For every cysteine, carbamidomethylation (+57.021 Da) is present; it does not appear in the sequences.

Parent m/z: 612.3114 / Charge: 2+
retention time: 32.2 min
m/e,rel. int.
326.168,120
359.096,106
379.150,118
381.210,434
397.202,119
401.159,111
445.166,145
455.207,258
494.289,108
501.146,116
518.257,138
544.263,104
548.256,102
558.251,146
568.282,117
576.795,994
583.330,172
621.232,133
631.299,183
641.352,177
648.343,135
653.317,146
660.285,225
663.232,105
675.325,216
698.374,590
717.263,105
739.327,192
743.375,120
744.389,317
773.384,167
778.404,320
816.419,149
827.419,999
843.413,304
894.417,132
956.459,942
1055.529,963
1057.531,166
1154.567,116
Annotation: y3 +YAK (381.21); y4 +L (494.29); y5 +F (641.35); y6 +G (698.37); y7 +E (827.42); y8 +E (956.46); y9 +V (1055.53); y10^2 +P (576.80); b4 (397.20); b8 (843.41); y10-NH3^2 (568.28); int PVE (326.17); int PVEE (455.21)
Suggested sequence: APVEEGFLYAK
ID confidence: very strong, 99%
Next best: none found
Chemical formula: C58H86N12O17
Monoisotopic mass: 1222.6234 Da
Error: -12.4 ppm
Bond coverage: 8 of 10
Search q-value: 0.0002
Precursor neutral mass: 1222.608 Da
Order taken from the database: Y9-K11

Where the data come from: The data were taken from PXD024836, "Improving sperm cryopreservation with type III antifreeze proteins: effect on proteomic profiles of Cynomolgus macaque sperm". The sample: organism: Macaca fascicularis; material: sperm. Protein cleavage by trypsin. Recorded on timsTOF Pro.